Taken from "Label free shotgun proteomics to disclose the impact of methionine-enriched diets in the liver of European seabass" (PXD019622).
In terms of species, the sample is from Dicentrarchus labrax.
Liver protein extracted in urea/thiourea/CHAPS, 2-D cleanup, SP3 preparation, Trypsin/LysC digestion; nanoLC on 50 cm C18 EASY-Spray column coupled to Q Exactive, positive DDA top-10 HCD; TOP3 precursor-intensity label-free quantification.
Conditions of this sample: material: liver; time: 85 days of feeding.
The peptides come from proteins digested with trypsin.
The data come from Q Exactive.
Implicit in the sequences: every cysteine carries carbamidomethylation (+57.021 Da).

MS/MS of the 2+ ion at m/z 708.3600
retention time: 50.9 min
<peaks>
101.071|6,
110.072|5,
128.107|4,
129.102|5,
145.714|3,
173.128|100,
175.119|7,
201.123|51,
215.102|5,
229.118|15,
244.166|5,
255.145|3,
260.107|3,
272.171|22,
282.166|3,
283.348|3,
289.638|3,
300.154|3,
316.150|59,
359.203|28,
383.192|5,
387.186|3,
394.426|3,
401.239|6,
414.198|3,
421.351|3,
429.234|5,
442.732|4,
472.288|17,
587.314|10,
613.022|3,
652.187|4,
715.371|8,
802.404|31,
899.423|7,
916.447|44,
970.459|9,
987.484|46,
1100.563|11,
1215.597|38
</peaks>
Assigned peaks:
- 101.071: immonium Q
- 173.128: a2
- 175.119: y1
- 201.123: b2
- 215.102: int. VD
- 229.118: int. DL
- 255.145: y2-NH3
- 272.171: y2
- 300.154: int. DLA
- 316.150: b3
- 359.203: y3
- 401.239: a4
- 414.198: int. DLAN
- 429.234: b4
- 472.288: y4
- 587.314: y5
- 715.371: y6
- 802.404: y7
- 899.423: y8-NH3
- 916.447: y8
- 970.459: y9-NH3
- 987.484: y9
- 1100.563: y10
- 1215.597: y11
Suggested sequence: TVDLANSQDISPR, 99%
Elemental formula: C58H98N18O23 | Theoretical neutral mass: 1414.7052 Da | Backbone bonds with an ion: 11 of 12 | Source protein: Tetratricopeptide repeat protein 38 (ttc38, A0A8C4HFX0) | Protein positions: 96-108 | Species: Dicentrarchus labrax | Precursor neutral mass: 1414.705 Da | Stretches of unproven order: T1-V2